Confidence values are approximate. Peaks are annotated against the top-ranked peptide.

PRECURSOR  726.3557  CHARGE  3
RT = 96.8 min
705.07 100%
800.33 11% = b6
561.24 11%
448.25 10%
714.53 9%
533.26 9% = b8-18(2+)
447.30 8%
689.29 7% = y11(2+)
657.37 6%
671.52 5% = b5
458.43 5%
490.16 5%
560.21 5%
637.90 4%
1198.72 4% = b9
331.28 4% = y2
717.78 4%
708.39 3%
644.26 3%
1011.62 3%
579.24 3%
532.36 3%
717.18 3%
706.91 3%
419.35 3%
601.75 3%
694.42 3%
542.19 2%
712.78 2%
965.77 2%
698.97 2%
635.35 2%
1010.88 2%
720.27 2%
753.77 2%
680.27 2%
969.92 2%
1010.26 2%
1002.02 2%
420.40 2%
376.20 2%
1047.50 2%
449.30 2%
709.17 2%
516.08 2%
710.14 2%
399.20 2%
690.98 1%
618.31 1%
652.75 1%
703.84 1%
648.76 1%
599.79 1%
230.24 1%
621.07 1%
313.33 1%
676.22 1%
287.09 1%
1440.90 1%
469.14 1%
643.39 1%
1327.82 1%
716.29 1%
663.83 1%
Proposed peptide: [+229.1629]-GAALEEPWDELGSM[+15.9949]DRR
Est. probability: 0.90
Formula: C89[13C]4H146N25[15N]O32S
Mass error: +1.4 ppm
Share of listed intensity explained: 14%
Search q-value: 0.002
Protein: Alpha-actinin A (PAPYR_10900, A0ABQ8U4V7)
Organism: Paratrimastix pyriformis
Precursor neutral mass: 2176.045 Da

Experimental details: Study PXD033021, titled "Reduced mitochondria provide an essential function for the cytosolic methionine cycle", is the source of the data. The sample derives from Paratrimastix pyriformis. Conditions of this sample: material: cells; tmt channels: differential centrifugation subcellular fractions (LOPIT). Enzyme used for proteolysis: trypsin. Instrument = Orbitrap Fusion; fragmentation = CID. Fragment masses are of low resolution, good to about 0.5 m/z.